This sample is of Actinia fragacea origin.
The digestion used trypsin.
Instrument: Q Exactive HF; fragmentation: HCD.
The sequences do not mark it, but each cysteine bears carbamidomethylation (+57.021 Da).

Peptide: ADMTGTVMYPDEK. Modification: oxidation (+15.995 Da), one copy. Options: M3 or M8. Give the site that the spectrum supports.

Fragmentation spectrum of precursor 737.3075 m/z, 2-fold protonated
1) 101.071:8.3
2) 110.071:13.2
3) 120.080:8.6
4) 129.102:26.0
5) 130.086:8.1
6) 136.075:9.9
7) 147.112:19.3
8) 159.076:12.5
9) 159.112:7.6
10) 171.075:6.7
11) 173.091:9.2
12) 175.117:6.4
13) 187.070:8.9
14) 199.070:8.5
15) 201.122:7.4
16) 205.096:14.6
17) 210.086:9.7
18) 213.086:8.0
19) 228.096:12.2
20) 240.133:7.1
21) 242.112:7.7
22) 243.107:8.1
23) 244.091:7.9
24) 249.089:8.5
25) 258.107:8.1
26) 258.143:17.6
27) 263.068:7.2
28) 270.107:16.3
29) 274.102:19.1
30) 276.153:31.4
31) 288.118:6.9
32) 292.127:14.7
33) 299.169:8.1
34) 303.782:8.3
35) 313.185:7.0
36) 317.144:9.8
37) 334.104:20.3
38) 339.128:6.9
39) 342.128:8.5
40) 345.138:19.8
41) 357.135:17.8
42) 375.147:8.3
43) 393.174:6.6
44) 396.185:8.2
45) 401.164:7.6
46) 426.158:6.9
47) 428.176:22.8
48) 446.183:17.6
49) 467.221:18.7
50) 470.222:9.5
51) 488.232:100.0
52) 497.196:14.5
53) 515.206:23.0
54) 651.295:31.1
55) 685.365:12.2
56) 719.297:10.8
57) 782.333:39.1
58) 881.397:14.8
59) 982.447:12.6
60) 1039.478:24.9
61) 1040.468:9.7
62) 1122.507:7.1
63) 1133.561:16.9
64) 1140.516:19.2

Putting the modification on M3 matches b3 at 334.104, y6 at 782.333 and y9 at 1039.478; putting it on M8 does not. The peptide is ADM(ox)TGTVMYPDEK, with the modification on M3.

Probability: 0.90
Marked peaks: 147.112: y1, 276.153: y2, 488.232: y4, 651.295: y5, 782.333: y6, 881.397: y7, 982.447: y8, 1039.478: y9, 1140.516: y10, 187.070: b2, 334.104: b3, 129.102: y1-H2O, 130.086: y1-NH3, 258.143: y2-H2O, 470.222: y4-H2O, 1122.507: y10-H2O, 270.107: b3-CH4SO, 428.176: b5-CH4SO, 159.076: a2, 201.122: TV internal, 213.086: PD internal, 249.089: M(ox)T internal, 263.068: DM(ox) internal, 342.128: PDE internal, 136.075: Imm-Y